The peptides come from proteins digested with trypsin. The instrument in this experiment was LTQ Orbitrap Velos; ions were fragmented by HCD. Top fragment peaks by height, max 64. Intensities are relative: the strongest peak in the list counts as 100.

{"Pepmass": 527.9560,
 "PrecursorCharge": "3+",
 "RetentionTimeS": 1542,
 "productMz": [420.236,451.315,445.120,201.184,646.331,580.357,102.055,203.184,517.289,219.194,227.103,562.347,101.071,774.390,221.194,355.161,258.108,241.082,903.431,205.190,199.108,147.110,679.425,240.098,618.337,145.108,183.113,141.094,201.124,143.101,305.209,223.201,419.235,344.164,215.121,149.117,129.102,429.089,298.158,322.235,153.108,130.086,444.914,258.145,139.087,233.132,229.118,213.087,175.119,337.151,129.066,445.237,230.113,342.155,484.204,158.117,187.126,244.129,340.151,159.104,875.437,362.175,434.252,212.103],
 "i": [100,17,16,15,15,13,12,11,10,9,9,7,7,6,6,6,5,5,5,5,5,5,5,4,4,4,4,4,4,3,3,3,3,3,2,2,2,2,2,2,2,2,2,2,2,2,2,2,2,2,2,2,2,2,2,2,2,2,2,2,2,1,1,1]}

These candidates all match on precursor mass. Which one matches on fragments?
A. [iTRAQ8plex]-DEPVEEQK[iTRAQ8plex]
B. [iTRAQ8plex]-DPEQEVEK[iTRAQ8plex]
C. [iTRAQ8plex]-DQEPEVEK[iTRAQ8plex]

Option B, [iTRAQ8plex]-DPEQEVEK[iTRAQ8plex]. The number of matched b and y ions is 5 for A, 8 for B and 6 for C.

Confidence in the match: 99%
Peak identities:
101.07,imm(Q)
102.06,imm(E)
199.11,internal PE-CO
201.12,internal EV-CO
227.10,internal PE
229.12,internal EV
230.11,internal EQ-CO
240.10,internal EQ-H2O
258.11,internal EQ
305.21,cleaved tag
337.15,internal PEQ-H2O
355.16,internal PEQ
420.24,b1
451.32,y1
484.20,internal PEQE
517.29,b2
562.35,y2-H2O
580.36,y2
618.34,a3
646.33,b3
679.43,y3
774.39,b4
875.44,a5
903.43,b5